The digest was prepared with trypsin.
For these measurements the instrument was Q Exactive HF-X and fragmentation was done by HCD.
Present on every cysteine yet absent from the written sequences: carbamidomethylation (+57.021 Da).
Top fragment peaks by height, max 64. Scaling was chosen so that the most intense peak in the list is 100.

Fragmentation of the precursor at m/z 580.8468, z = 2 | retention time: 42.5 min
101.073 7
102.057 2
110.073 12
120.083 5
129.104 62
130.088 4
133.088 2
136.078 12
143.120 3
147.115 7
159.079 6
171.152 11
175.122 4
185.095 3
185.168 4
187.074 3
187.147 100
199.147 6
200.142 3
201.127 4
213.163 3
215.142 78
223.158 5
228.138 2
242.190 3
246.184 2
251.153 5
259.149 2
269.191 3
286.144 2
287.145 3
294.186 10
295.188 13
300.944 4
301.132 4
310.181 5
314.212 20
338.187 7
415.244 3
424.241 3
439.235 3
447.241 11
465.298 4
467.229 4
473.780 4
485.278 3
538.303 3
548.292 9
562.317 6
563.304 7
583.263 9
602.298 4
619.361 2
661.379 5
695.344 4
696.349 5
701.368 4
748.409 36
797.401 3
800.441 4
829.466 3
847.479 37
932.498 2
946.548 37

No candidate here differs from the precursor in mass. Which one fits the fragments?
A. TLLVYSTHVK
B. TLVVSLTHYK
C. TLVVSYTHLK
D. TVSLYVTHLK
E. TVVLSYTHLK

B

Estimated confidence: almost certain, 99%
Labelled peaks:
110.073	immonium H
129.104	y1-H2O
130.088	y1-NH3
136.078	immonium Y
147.115	y1
171.152	VV-CO internal
185.168	LV-CO internal
187.147	a2
199.147	VV internal
201.127	SL internal
213.163	LV internal
215.142	b2
301.132	HY internal
310.181	y2
314.212	b3
424.241	y7^2
439.235	SLTH internal
447.241	y3
473.780	y8^2
548.292	y4
661.379	y5
748.409	y6
829.466	y7-H2O
847.479	y7
946.548	y8